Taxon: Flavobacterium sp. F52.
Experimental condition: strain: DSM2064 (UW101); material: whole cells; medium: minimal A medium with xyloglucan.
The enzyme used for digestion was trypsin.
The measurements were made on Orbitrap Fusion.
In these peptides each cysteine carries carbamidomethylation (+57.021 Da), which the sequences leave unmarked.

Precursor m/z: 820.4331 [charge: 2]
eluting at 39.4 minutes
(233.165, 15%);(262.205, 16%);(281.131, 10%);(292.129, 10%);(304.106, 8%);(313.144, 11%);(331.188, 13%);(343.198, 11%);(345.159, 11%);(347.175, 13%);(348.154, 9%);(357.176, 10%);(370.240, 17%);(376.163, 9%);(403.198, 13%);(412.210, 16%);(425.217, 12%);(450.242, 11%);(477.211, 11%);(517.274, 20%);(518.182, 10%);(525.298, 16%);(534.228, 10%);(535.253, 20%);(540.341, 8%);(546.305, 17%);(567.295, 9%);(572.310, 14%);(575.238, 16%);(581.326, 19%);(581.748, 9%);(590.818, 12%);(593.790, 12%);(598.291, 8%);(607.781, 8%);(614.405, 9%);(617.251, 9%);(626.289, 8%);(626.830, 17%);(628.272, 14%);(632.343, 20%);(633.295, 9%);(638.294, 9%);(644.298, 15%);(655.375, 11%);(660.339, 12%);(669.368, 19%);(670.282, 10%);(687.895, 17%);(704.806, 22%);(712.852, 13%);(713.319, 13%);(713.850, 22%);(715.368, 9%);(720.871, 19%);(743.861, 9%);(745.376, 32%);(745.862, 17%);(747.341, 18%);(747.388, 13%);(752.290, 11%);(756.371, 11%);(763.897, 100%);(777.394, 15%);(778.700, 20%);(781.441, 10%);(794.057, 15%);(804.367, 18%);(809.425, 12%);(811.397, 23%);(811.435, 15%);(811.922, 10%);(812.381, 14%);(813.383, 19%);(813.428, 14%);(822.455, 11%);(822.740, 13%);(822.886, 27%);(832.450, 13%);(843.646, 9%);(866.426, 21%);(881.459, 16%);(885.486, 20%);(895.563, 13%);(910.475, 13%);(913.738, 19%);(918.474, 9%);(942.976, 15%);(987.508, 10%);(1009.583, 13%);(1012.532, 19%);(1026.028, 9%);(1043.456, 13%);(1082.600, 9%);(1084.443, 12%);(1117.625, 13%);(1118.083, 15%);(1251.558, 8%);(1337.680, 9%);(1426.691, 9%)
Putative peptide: IPQVSQEIIDLGDGR 90%
Molecular formula: C70H118N20O25 | Error: -3.7 ppm | Observed mass: 1638.852 Da
Peak labels: 517.274 [y5] | 525.298 [b5] | 715.368 [y13^2] | 745.376 [y7] | 763.897 [y14^2] | 811.435 [prec-H2O^2] | 811.922 [prec-NH3^2] | 987.508 [y9]